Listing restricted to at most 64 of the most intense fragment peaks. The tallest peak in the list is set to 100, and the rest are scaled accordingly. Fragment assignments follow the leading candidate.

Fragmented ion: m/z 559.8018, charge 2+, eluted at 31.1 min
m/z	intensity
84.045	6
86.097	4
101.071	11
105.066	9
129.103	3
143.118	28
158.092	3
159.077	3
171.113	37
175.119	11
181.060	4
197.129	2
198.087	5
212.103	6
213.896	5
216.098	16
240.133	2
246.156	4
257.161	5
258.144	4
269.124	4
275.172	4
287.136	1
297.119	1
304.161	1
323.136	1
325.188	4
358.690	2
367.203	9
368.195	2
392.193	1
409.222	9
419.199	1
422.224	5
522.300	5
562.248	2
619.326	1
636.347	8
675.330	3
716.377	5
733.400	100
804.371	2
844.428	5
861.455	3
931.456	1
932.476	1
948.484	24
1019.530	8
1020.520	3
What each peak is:
m/z 175.119: y1 +R
m/z 246.156: y2 +A
m/z 409.222: y3 +Y
m/z 522.300: y4 +I
m/z 636.347: y5 +N
m/z 733.400: y6 +P
m/z 367.203: y6^2
m/z 861.455: y7 +Q
m/z 948.484: y8 +S
m/z 1019.530: y9 +A
m/z 171.113: b2 +VA
m/z 258.144: b3 +S
m/z 158.092: y1-17
m/z 392.193: y3-17
m/z 619.326: y5-17
m/z 716.377: y6-17
m/z 358.690: y6-17^2
m/z 844.428: y7-17
m/z 931.456: y8-17
m/z 240.133: b3-18
m/z 368.195: b4-18
m/z 143.118: a2
m/z 159.077: int(AS)
m/z 198.087: int(SQ-18)
m/z 212.103: int(PN)
m/z 216.098: int(SQ)
m/z 269.124: int(ASQ-18)
m/z 287.136: int(ASQ)
m/z 325.188: int(PNI)
m/z 84.045: imm. Q-17
m/z 86.097: imm. L/I
m/z 101.071: imm. Q
Putative peptide: VASQPNIYAR
Estimated confidence: near certain
Mods: none | Chemical formula: C49H79N15O15 | Monoisotopic mass: 1117.5880 Da | Mass error: +0.9 ppm | Matched intensity: 86% | Bond coverage: 9 of 9 | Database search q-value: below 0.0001

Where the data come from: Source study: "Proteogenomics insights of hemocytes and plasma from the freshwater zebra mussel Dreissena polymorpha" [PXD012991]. Sample: Dreissena polymorpha. Proteolytic enzyme: trypsin. Measured on Q Exactive.